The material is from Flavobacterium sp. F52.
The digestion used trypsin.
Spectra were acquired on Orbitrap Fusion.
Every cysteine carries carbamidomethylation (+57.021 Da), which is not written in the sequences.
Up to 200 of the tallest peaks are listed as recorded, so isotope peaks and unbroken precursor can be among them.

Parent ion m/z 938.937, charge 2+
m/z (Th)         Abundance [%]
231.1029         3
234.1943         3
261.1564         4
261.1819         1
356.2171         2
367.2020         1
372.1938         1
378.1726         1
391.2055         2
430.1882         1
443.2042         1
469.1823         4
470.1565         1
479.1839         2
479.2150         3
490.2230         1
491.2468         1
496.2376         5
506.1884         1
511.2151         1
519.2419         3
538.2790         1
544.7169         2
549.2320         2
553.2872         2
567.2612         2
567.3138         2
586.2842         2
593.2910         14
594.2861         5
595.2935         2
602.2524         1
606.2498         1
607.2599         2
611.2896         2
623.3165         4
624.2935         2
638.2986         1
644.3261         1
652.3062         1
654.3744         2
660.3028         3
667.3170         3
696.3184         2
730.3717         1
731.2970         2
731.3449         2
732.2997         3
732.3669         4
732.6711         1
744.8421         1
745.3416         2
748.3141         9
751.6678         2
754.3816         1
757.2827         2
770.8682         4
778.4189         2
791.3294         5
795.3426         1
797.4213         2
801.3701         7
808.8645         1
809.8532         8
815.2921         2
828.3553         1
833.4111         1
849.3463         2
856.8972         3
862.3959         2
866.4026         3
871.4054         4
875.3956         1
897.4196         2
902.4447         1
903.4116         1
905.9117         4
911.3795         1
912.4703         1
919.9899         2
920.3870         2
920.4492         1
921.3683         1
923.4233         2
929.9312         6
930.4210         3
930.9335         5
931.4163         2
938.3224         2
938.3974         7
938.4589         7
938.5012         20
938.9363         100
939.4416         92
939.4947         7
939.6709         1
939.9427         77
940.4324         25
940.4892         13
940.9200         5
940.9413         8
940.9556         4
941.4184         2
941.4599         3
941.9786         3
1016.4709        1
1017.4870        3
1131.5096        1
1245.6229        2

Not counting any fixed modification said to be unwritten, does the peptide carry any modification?
No.

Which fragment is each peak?
b2 = 261.1564 | y3 = 367.2020 | b3-H2O = 372.1938 | y8-NH3(2+) = 443.2042 | y4-NH3 = 479.2150 | a4 = 491.2468 | y4 = 496.2376 | b4 = 519.2419 | y5 = 593.2910 | b6-NH3 = 731.2970 | b6 = 748.3141 | y14(2+) = 808.8645 | b14-H2O(2+) = 828.3553 | b15-H2O(2+) = 856.8972 | y8 = 902.4447 | precursor-H2O(2+) = 929.9312 | precursor-NH3(2+) = 930.4210 | precursor(2+) = 938.9363 | precursor(2+) isotope = 939.4416 | precursor(2+) 2nd isotope = 939.9427 | y9 = 1016.4709

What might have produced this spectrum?
FIEENDLNTAHPEYGK
Probability correct: 99%
Could also be: -

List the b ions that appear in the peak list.
b2, b4 and b6.

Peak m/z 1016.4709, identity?
m/z 1016.4709: y9, the last 9 residues (NTAHPEYGK), charge 1+.